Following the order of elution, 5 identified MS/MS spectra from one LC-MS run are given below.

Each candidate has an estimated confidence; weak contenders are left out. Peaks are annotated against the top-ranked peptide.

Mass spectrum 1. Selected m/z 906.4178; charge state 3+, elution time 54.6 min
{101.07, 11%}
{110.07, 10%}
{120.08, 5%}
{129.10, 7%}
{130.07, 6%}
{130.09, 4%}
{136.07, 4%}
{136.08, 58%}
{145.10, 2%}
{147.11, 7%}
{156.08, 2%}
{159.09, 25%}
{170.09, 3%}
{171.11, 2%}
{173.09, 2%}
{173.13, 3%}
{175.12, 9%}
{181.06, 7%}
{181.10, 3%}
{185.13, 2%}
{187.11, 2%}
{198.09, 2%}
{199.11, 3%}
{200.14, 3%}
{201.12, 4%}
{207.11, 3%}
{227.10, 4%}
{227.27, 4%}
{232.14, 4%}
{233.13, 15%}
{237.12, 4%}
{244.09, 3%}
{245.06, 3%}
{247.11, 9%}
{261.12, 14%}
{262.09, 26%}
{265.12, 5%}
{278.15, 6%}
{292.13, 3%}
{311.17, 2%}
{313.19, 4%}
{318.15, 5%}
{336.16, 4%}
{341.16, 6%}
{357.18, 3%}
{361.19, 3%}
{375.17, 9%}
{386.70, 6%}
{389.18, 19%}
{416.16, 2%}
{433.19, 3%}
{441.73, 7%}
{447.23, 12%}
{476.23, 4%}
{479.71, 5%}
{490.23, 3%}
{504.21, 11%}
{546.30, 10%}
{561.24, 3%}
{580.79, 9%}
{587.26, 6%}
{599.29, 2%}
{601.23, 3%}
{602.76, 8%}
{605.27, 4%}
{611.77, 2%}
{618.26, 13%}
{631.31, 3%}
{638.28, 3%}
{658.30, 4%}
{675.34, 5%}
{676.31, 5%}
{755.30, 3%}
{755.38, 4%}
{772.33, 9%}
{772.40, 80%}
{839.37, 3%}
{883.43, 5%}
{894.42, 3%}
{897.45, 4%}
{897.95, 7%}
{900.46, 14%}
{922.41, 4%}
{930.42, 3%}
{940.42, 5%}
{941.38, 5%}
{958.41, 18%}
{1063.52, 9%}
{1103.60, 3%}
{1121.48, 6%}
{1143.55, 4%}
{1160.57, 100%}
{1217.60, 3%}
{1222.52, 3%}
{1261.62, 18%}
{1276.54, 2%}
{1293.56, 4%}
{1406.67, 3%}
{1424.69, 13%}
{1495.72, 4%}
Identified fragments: {"y1 +R": 175.12, "y2 +G": 232.14, "y4 +SQ": 447.23, "y5 +V": 546.30, "y6 +E": 675.34, "y7 +P": 772.40, "y7 2+": 386.70, "y8 +Q": 900.46, "y9 +Y": 1063.52, "y10 +P": 1160.57, "y10 2+": 580.79, "y11 +T": 1261.62, "y11 2+": 631.31, "y12 +Y": 1424.69, "y13 +A": 1495.72, "b2 +NM[Oxidation]": 262.09, "b3 +L": 375.17, "b4 +E": 504.21, "b5 +N": 618.26, "b7 +PG": 772.33, "b8 +W": 958.41, "b9 +Y": 1121.48, "b10 +T": 1222.52, "b11 +A": 1293.56, "y8-NH3": 883.43, "y8-H2O 2+": 441.73, "y10-NH3": 1143.55, "y12-H2O": 1406.67, "b2-CH4SO": 198.09, "b2-NH3": 245.06, "b3-CH4SO": 311.17, "b5-NH3": 601.23, "b7-NH3": 755.30, "b8-CH4SO": 894.42, "b8-NH3": 941.38, "b11-NH3": 1276.54, "a8": 930.42, "int(TA-CO)": 145.10, "int(TP-CO)": 171.11, "int(TA)": 173.09, "int(TP-H2O)": 181.10, "int(VS)": 187.11, "int(TP)": 199.11, "int(PE)": 227.10, "int(PY-CO)": 233.13, "int(YT-CO)": 237.12, "int(EN)": 244.09, "int(YT-H2O)": 247.11, "int(PY)": 261.12, "int(YT)": 265.12, "int(YQ)": 292.13, "int(YTA-H2O)": 318.15, "int(YTA)": 336.16, "int(PGW)": 341.16, "int(LEN)": 357.18, "int(PYQ)": 389.18, "int(TPYQ)": 490.23, "int(PGWYT)": 605.27, "int(PGWYTA)": 676.31, "imm Q": 101.07, "imm Y": 136.08, "imm W": 159.09}
Plausible peptides:
1. NM[Oxidation]LENPGWYTAYTPYQPEVSQGR (99%)
PTMs: oxidation on M2 | Error: +3.2 ppm | Bonds covered: 19 of 22 | Stretches of unproven order: N1-M2, P6-G7, S20-Q21

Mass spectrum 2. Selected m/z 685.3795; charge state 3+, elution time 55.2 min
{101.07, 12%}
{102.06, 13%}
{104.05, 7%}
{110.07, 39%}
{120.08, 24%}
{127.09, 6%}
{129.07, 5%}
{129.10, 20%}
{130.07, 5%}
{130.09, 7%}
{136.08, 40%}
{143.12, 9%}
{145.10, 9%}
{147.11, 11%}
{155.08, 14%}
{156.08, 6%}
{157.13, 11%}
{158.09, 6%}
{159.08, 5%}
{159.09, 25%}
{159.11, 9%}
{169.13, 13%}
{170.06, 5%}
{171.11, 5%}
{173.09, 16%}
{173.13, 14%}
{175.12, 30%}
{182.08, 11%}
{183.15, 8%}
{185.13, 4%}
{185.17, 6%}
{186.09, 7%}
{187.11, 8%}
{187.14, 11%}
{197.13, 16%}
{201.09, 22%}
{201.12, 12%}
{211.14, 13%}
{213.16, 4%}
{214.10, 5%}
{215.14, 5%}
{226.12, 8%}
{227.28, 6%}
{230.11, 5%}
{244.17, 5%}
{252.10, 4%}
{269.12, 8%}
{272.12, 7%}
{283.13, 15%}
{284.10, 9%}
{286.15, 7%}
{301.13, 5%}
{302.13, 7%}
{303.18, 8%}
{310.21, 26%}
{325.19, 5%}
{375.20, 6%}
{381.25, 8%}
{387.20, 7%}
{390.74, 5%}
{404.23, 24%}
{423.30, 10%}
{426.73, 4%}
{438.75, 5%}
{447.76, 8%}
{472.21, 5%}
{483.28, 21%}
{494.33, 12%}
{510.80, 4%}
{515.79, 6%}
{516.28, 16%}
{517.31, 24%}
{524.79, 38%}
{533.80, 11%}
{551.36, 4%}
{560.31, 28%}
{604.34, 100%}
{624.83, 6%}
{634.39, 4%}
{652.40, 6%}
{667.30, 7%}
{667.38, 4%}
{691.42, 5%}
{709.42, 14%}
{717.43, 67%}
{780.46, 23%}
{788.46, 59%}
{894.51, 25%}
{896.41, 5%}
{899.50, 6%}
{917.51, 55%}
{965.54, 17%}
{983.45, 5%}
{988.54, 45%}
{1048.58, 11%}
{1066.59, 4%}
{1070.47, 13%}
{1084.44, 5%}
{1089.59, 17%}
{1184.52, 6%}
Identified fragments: {"y1 +R": 175.12, "y2 +Q": 303.18, "y3 +T": 404.23, "y4 +L": 517.31, "y5 +S": 604.34, "y6 +I": 717.43, "y7 +A": 788.46, "y8 +E": 917.51, "y9 +A": 988.54, "y10 +T": 1089.59, "b2 +IP": 211.14, "b3 +V": 310.21, "b4 +I": 423.30, "b5 +A": 494.33, "b6 +G": 551.36, "b7 +T": 652.40, "b8 +G": 709.42, "b9 +A": 780.46, "b10 +N": 894.51, "b11 +A": 965.54, "b12 +T": 1066.59, "y1-NH3": 158.09, "y2-NH3": 286.15, "y3-NH3": 387.20, "y8-H2O": 899.50, "b7-H2O": 634.39, "b8-H2O": 691.42, "b12-H2O": 1048.58, "a2": 183.15, "int(AG)": 129.07, "int(AT-CO)": 145.10, "int(AT-H2O)": 155.08, "int(IA-CO)": 157.13, "int(GT)": 159.08, "int(PV-CO)": 169.13, "int(AT)": 173.09, "int(IS-CO)": 173.13, "int(IA)": 185.13, "int(VI-CO)": 185.17, "int(AN)": 186.09, "int(LT-CO)": 187.14, "int(PV)": 197.13, "int(AE)": 201.09, "int(IS)": 201.12, "int(VI)": 213.16, "int(LT)": 215.14, "int(TQ)": 230.11, "int(AEA)": 272.12, "int(TAE)": 302.13, "int(PVIA)": 381.25, "imm Q": 101.07, "imm E": 102.06}
Plausible peptides:
1. IPVIAGTGANATAEAISLTQR (95%)
PTMs: none | Error: -0.0 ppm | Bonds covered: 19 of 20 | Stretches of unproven order: I1-P2

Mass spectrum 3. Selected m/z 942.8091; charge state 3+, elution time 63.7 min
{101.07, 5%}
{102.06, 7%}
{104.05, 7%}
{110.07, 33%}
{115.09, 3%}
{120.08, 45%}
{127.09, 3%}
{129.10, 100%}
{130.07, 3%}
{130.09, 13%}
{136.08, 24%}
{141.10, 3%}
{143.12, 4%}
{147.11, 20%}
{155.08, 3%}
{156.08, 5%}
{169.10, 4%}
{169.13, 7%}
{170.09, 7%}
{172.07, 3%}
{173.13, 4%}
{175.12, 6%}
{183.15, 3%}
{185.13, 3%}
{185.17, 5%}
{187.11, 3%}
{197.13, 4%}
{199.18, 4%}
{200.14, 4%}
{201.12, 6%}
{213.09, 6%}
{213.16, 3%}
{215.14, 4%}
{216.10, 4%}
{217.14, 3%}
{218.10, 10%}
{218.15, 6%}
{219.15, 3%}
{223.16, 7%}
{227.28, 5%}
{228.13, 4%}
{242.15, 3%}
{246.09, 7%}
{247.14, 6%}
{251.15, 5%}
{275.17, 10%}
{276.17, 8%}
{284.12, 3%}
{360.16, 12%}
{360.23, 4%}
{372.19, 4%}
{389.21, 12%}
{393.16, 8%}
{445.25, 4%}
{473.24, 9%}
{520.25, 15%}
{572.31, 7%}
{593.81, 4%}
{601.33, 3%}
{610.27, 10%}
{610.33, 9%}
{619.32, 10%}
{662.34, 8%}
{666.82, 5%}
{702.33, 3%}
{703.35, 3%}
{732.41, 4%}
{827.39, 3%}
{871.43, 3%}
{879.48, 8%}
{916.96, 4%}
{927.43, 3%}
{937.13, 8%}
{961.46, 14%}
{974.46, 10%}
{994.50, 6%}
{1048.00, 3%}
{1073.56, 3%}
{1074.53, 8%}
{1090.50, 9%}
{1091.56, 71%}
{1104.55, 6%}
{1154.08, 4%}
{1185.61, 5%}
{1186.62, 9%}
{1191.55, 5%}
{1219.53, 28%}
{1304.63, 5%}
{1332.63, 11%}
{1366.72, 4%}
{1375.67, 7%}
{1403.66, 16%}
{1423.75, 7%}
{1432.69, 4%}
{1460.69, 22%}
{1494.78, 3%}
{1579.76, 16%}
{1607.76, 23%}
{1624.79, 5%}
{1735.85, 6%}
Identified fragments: {"y1 +K": 147.11, "y2 +A": 218.15, "y3 +G": 275.17, "y4 +N": 389.21, "y5 +M": 520.25, "y6 +V": 619.32, "y7 +I": 732.41, "y8 +F": 879.48, "y9 +D": 994.50, "y10 +P": 1091.56, "y11 2+ +K": 610.33, "y12 +F": 1366.72, "y13 +G": 1423.75, "y14 +A": 1494.78, "b2 +NM": 246.09, "b3 +F": 393.16, "b5 +IR": 662.34, "b8 +PSD": 961.46, "b9 +E": 1090.50, "b10 2+ +E": 610.27, "b11 +L": 1332.63, "b11 2+": 666.82, "b12 +A": 1403.66, "b12 2+": 702.33, "b13 +G": 1460.69, "b14 +F": 1607.76, "b15 +K": 1735.85, "b16 2+ +P": 916.96, "b17 2+ +D": 974.46, "b18 2+ +F": 1048.00, "b19 2+ +I": 1104.55, "b20 2+ +V": 1154.08, "y1-H2O": 129.10, "y1-NH3": 130.09, "y2-H2O": 200.14, "y2-NH3": 201.12, "y4-NH3": 372.19, "y10-NH3": 1074.53, "a2": 218.10, "a11": 1304.63, "a12": 1375.67, "a13": 1432.69, "a14": 1579.76, "prec-NH3 3+": 937.13, "int(NG)": 172.07, "int(LA)": 185.13, "int(IV-CO)": 185.17, "int(PD)": 213.09, "int(IV)": 213.16, "int(LAG)": 242.15, "int(FK)": 276.17, "int(PDF)": 360.16, "int(FIV)": 360.23, "int(PDFI)": 473.24, "int(PDFIV)": 572.31, "int(PDFIVM)": 703.35, "imm E": 102.06, "imm M": 104.05, "imm F": 120.08}
Plausible peptides:
1. NMFIRPSDEELAGFKPDFIVMNGAK (99%)
PTMs: none | Error: +6.2 ppm | Bonds covered: 20 of 24 | Stretches of unproven order: N1-M2, I4-R5, P6-D8

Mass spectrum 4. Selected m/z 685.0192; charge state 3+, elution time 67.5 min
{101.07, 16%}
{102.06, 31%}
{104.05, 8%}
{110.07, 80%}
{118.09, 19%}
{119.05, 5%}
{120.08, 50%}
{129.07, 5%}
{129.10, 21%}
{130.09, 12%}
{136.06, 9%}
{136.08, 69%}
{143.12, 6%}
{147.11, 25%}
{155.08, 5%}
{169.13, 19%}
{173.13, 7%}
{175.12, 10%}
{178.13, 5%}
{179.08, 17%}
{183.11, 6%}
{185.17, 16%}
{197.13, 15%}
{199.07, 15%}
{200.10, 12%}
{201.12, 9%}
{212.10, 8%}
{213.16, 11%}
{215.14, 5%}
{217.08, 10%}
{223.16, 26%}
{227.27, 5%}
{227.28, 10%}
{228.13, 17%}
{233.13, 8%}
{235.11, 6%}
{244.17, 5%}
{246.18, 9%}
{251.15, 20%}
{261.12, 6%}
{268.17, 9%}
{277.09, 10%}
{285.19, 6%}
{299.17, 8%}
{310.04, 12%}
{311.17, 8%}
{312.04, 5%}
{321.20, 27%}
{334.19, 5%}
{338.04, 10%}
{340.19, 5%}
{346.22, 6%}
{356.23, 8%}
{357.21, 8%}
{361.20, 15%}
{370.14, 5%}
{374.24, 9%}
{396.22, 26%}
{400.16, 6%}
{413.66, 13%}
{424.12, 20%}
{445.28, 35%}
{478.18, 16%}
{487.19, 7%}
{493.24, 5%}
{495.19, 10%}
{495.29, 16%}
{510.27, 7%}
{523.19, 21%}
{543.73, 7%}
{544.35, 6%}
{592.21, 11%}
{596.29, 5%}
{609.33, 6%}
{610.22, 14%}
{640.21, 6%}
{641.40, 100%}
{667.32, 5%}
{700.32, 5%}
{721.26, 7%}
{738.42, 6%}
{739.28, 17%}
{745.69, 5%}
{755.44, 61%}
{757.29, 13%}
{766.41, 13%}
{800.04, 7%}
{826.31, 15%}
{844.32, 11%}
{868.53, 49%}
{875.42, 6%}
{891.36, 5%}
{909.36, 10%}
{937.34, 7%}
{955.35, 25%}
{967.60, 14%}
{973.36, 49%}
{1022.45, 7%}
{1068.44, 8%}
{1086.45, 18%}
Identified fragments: {"y1 +K": 147.11, "y2 +V": 246.18, "y3 +Q": 374.24, "y4 +A": 445.28, "y5 +V": 544.35, "y6 +P": 641.40, "y6 2+": 321.20, "y7 +N": 755.44, "y8 +L": 868.53, "y9 +V": 967.60, "b2 +M[Oxidation]E": 277.09, "b3 +M[Oxidation]": 424.12, "b4 +V": 523.19, "b5 +S": 610.22, "b6 +F": 757.29, "b7 +S": 844.32, "b8 +E": 973.36, "b9 +L": 1086.45, "y1-H2O": 129.10, "y1-NH3": 130.09, "y3-H2O": 356.23, "y3-NH3": 357.21, "y7-NH3": 738.42, "b5-H2O": 592.21, "b6-H2O": 739.28, "b7-H2O": 826.31, "b8-CH4SO": 909.36, "b8-H2O": 955.35, "b9-CH4SO": 1022.45, "b9-H2O": 1068.44, "a4": 495.19, "int(PV-CO)": 169.13, "int(LV-CO)": 185.17, "int(PV)": 197.13, "int(SE-H2O)": 199.07, "int(AQ)": 200.10, "int(NP)": 212.10, "int(LV)": 213.16, "int(SE)": 217.08, "int(LN)": 228.13, "int(SF)": 235.11, "int(PVA)": 268.17, "int(VAQ)": 299.17, "int(NPV)": 311.17, "int(PVAQ)": 396.22, "int(PVAQV)": 495.29, "imm Q": 101.07, "imm E": 102.06, "imm M": 104.05, "imm F": 120.08}
Plausible peptides:
1. M[Oxidation]EM[Oxidation]VSFSELVLNPVAQVK (99%)
PTMs: oxidation on M1 and oxidation on M3 | Error: +4.2 ppm | Bonds covered: 16 of 17 | Stretches of unproven order: M1-E2

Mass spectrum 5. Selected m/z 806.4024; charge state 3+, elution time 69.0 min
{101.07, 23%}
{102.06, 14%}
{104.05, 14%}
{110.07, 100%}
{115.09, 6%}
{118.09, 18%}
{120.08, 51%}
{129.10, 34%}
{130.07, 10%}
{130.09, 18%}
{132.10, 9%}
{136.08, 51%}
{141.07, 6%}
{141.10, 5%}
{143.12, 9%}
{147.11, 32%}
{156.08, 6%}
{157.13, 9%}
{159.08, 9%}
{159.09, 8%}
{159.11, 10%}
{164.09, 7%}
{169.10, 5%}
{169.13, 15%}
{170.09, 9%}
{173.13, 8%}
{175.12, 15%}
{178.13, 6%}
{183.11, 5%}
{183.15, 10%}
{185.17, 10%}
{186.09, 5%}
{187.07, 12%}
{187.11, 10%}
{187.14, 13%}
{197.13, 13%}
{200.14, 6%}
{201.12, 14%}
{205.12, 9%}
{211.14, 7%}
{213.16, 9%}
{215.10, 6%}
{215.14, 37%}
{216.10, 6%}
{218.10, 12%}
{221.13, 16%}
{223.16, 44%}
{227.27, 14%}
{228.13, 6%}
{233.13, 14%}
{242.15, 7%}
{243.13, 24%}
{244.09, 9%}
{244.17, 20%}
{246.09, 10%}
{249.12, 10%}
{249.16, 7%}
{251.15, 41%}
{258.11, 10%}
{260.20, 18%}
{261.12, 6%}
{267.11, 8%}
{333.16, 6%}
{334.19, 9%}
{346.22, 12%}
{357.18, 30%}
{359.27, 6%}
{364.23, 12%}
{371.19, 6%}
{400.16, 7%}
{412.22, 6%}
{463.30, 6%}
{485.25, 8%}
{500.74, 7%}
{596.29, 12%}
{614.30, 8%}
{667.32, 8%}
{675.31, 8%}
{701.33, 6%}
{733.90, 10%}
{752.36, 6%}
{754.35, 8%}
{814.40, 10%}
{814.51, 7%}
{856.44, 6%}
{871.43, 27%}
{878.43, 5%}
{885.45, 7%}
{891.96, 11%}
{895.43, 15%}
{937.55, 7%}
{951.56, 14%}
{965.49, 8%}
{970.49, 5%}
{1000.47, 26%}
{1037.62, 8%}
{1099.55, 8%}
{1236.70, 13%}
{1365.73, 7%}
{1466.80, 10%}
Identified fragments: {"y1 +K": 147.11, "y2 +L": 260.20, "y3 +V": 359.27, "y7": 814.51, "y8 +H": 951.56, "y11 +GEV": 1236.70, "y12 +E": 1365.73, "y13 +T": 1466.80, "y13 2+": 733.90, "y15 2+ +NM": 856.44, "y16 2+ +A": 891.96, "y17 2+ +F": 965.49, "b2 +LE": 243.13, "b3 +N": 357.18, "y1-H2O": 129.10, "y1-NH3": 130.09, "a2": 215.14, "int(FAN)": 333.16, "imm E": 102.06, "imm M": 104.05, "imm H": 110.07, "imm F": 120.08}
Plausible peptides:
1. LENMFANMTEGEVHEVNIVLK (99%)
PTMs: none | Error: +3.6 ppm | Bonds covered: 13 of 20 | Stretches of unproven order: L1-E2, N7-M8, G11-V13, E15-I18

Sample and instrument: Digestion was done with trypsin. Precursors were fragmented using HCD.